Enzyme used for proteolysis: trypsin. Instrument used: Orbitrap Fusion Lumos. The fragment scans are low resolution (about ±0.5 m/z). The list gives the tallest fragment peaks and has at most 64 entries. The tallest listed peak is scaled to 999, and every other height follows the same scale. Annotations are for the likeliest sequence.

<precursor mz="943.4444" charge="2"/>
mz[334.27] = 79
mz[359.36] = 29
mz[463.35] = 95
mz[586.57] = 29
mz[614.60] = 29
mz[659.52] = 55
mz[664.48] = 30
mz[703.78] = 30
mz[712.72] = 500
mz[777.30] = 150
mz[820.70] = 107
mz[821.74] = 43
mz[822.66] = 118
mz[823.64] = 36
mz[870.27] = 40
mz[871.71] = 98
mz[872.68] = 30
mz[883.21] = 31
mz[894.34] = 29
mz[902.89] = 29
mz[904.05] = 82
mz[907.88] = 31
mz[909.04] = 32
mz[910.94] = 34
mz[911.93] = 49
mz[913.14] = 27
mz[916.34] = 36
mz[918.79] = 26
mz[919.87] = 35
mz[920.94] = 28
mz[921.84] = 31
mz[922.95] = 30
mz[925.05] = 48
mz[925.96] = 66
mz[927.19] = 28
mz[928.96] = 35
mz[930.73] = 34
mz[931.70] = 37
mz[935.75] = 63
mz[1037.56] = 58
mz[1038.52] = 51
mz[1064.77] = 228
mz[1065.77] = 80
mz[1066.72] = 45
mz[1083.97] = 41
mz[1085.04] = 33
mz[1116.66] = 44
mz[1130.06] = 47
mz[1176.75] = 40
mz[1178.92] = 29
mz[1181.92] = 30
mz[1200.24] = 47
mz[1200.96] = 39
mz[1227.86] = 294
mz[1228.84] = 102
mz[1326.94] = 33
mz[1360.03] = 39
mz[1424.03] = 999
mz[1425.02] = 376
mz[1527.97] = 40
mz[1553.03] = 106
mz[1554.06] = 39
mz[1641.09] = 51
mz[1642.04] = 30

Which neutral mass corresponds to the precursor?
1884.874 Da, i.e. (m/z − 1.00728) × 2.

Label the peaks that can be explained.
y3 +IAR 359.36; y5 +NL 586.57; y7 +SM[+15.9949] 820.70; y8 +D 935.75; y9 +E 1064.77; y10 +Y 1227.86; y10++ 614.60; y11 +V 1326.94; y12 +P 1424.03; y12++ 712.72; y13 +E 1553.03; y13++ 777.30; y14++ +W 870.27; b2 +FW 334.27; b3 +E 463.35; b5 +PV 659.52; b6 +Y 822.66; b8 +ED 1066.72; b12 1527.97; b13 +I 1641.09; y8-NH3 918.79; y7 iso1 821.74; b6 iso1 823.64; y9 iso1 1065.77; y10 iso1 1228.84; y12 iso1 1425.02; y13 iso1 1554.06; b13 iso1 1642.04

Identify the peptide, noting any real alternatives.
FWEPVYEDSM[+15.9949]NLIAR - very strong, 99%